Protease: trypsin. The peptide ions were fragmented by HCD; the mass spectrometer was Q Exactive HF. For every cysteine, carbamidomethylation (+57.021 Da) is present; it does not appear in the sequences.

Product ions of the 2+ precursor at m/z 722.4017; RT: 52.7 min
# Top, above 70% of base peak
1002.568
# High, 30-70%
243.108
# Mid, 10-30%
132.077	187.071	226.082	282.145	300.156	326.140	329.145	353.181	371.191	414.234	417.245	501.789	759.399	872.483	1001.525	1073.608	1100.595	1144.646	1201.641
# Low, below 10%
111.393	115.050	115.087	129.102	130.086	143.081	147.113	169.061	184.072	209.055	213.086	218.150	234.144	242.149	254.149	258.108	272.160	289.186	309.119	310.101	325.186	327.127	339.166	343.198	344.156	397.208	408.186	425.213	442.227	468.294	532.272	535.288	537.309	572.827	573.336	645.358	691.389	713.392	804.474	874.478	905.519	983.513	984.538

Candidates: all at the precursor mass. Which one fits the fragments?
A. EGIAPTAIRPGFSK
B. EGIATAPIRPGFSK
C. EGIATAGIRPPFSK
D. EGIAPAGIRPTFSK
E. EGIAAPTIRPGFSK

E; EGIAAPTIRPGFSK.

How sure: 0.99
Peak identities:
m/z 115.087: internal AA-CO
m/z 129.102: y1-H2O
m/z 130.086: y1-NH3
m/z 143.081: internal AA
m/z 147.113: y1
m/z 169.061: b2-H2O
m/z 187.071: b2
m/z 234.144: y2
m/z 242.149: internal GIA
m/z 272.160: a3
m/z 282.145: b3-H2O
m/z 300.156: b3
m/z 343.198: a4
m/z 353.181: b4-H2O
m/z 371.191: b4
m/z 414.234: a5
m/z 442.227: b5
m/z 468.294: internal PTIR
m/z 501.789: y9^2+
m/z 535.288: y5
m/z 537.309: y10^2+
m/z 572.827: y11^2+
m/z 691.389: y6
m/z 713.392: p-H2O^2+
m/z 804.474: y7
m/z 905.519: y8
m/z 1002.568: y9
m/z 1073.608: y10
m/z 1144.646: y11
Probable co-eluting peptide: NQTVEINLDGAAAK (2+), giving y2 218.150, b2 243.108, y3 289.186, b3 344.156, y5 417.245, y6 532.272, y7 645.358, y8 759.399, y9 872.483, y10 1001.525, y11 1100.595, y12 1201.641